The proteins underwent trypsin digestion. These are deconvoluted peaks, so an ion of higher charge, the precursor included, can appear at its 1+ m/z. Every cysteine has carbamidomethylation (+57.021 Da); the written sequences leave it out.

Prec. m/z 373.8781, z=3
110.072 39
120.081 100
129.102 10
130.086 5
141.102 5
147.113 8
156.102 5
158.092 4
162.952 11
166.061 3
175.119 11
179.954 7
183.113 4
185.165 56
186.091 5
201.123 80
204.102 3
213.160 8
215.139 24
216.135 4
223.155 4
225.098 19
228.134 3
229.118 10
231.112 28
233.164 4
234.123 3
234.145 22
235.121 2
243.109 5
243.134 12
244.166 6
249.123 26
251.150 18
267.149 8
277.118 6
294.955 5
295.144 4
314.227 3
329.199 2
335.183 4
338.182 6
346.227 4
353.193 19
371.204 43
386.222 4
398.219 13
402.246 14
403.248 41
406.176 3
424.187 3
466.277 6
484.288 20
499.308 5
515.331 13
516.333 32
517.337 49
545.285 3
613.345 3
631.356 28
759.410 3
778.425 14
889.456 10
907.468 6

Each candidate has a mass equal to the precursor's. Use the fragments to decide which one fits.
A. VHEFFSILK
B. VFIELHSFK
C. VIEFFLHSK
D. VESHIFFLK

VIEFFLHSK, candidate C.

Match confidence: 99%
Fragment ions: y1 (147.113), y2 (234.145), y3 (371.204), y4 (484.288), y5 (631.356), y6 (778.425), y7 (907.468), b2 (213.160), y1-H2O (129.102), y1-NH3 (130.086), y2-H2O (216.135), y3-H2O (353.193), y4-H2O (466.277), y5-H2O (613.345), y7-H2O (889.456), a2 (185.165), int IE-CO (215.139), int LH-CO (223.155), int HS (225.098), int IE (243.134), int EF-CO (249.123), int LH (251.150), int FF-CO (267.149), int EF (277.118), int FF (295.144), int LHS (338.182), int FLH (398.219), int EFF-H2O (406.176), int EFF (424.187), int FFLH (545.285), Imm-H (110.072), Imm-F (120.081)